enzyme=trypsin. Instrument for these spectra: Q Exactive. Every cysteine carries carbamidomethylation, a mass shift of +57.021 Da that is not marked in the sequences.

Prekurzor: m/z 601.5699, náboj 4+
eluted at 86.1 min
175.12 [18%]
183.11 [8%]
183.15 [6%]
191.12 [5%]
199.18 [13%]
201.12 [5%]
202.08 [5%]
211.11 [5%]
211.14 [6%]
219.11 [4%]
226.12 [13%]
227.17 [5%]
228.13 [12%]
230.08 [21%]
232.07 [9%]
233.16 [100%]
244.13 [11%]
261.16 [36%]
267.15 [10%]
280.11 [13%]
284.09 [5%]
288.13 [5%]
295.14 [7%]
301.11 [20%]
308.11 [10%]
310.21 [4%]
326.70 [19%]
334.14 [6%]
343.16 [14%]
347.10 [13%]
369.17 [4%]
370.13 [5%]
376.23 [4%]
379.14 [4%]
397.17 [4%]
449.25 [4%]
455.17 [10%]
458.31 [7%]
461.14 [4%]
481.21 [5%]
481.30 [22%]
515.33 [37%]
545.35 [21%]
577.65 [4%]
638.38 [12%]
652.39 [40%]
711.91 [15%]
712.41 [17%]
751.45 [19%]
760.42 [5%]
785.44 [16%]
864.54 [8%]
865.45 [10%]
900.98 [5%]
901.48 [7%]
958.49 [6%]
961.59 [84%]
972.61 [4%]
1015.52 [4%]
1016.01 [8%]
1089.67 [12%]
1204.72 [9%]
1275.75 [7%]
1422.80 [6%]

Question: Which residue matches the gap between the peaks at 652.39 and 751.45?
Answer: Observed 99.06, residue mass 99.07, matched to valine (V).

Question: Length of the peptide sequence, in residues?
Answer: Number of residues: 21.

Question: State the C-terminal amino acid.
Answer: Arginine, written R.

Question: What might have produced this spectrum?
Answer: FLINDACFFADKPLVHGGILR
Confidence: confident, 99%

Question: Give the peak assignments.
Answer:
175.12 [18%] [y1]
183.11 [8%] [n/a]
183.15 [6%] [internal-PL-CO]
191.12 [5%] [internal-FA-CO]
199.18 [13%] [internal-LI-CO]
201.12 [5%] [n/a]
202.08 [5%] [internal-ND-CO]
211.11 [5%] [n/a]
211.14 [6%] [internal-PL]
219.11 [4%] [internal-FA]
226.12 [13%] [n/a]
227.17 [5%] [internal-LI]
228.13 [12%] [internal-IN]
230.08 [21%] [internal-ND]
232.07 [9%] [internal-AC]
233.16 [100%] [a2]
244.13 [11%] [internal-DK]
261.16 [36%] [b2]
267.15 [10%] [internal-FF-CO]
280.11 [13%] [internal-CF-CO]
284.09 [5%] [n/a]
288.13 [5%] [n/a]
295.14 [7%] [internal-FF]
301.11 [20%] [internal-NDA]
308.11 [10%] [internal-CF]
310.21 [4%] [internal-PLV]
326.70 [19%] [y6^2]
334.14 [6%] [internal-FAD]
343.16 [14%] [internal-IND]
347.10 [13%] [internal-DAC]
369.17 [4%] [n/a]
370.13 [5%] [n/a]
376.23 [4%] [y7^2]
379.14 [4%] [internal-ACF]
397.17 [4%] [n/a]
449.25 [4%] [n/a]
455.17 [10%] [internal-CFF]
458.31 [7%] [y4]
461.14 [4%] [internal-NDAC]
481.21 [5%] [internal-FFAD]
481.30 [22%] [y9^2]
515.33 [37%] [y5]
545.35 [21%] [y10^2]
577.65 [4%] [n/a]
638.38 [12%] [y12^2]
652.39 [40%] [y6]
711.91 [15%] [y13^2]
712.41 [17%] [y13^2+i]
751.45 [19%] [y7]
760.42 [5%] [n/a]
785.44 [16%] [y14^2]
864.54 [8%] [y8]
865.45 [10%] [n/a]
900.98 [5%] [y16^2]
901.48 [7%] [y16^2+i]
958.49 [6%] [y17^2]
961.59 [84%] [y9]
972.61 [4%] [n/a]
1015.52 [4%] [y18^2]
1016.01 [8%] [y18^2+i]
1089.67 [12%] [y10]
1204.72 [9%] [y11]
1275.75 [7%] [y12]
1422.80 [6%] [y13]